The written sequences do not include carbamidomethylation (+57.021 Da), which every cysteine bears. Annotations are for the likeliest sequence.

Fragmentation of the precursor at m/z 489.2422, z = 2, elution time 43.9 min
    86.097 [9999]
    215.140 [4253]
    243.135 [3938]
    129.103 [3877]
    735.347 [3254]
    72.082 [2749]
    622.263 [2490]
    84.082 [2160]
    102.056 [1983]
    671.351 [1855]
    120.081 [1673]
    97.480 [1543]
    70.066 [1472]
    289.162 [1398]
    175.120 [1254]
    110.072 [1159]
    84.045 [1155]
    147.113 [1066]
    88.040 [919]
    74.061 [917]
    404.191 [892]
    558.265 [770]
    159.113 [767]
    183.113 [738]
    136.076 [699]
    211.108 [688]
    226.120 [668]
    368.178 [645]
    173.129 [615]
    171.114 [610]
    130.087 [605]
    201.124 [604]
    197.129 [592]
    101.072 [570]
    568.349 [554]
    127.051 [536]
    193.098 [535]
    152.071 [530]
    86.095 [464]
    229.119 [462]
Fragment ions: 86.097 Imm-L/I, 215.140 a2, 243.135 b2, 735.347 y7, 622.263 y6, 102.056 Imm-E, 671.351 y7-CH4SO, 175.120 y1, 84.045 Imm-E-H2O, 558.265 y6-CH4SO, 368.178 y7^2, 171.114 int LG
Rank 1: LELGGM[+15.9949]GER (40%)

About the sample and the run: The protease used was trypsin. Instrument: Q Exactive, HCD.